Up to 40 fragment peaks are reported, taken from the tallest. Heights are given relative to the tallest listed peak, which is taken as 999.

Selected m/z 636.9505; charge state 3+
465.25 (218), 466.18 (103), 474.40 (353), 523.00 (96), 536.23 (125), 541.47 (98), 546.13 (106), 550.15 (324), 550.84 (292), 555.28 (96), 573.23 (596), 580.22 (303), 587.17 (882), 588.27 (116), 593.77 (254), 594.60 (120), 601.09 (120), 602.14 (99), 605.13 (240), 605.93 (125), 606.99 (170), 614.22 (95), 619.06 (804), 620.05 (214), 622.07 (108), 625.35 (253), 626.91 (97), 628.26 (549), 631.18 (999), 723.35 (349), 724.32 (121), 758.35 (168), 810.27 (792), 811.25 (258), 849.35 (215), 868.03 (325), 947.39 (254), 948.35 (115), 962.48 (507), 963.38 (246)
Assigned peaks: 723.35 is y6, 810.27 is y7, 947.39 is y8, 474.40 is y8^2, 849.35 is b5, 962.48 is b6, 550.15 is b7^2, 593.77 is b8^2, 868.03 is b13^2, 628.26 is b9-H2O^2, 631.18 is parent-H2O^3, 724.32 is y6 isotope, 811.25 is y7 isotope, 948.35 is y8 isotope, 963.38 is b6 isotope
Candidates, best first: {"[TMT6plex]-EENSC[Carbamidomethyl]IHSSC[Carbamidomethyl]TAER": "90%"}
Mods: a TMT 6/10/11-plex tag on the N-terminus, carbamidomethylation on C5 and carbamidomethylation on C10
Precursor error: -0.4 ppm
Share of listed intensity explained: 50%
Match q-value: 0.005
Protein match: C3 and PZP-like, alpha-2-macroglobulin domain containing 8 (Mug6, A0A8I6AG69)
Location: 418-431
Species: Rattus norvegicus

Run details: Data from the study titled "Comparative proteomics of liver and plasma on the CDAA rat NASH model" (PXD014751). Sample organism: Rattus norvegicus. The sample: strain: Han Wistar (RjHan:WI); time: 12 weeks on diet; diet: CDAA and CSAA animals mixed in one TMT plex. The digestion used trypsin. For these measurements the instrument was Orbitrap Fusion Lumos and fragmentation was done by CID. Fragment m/z values are accurate only to about 0.5.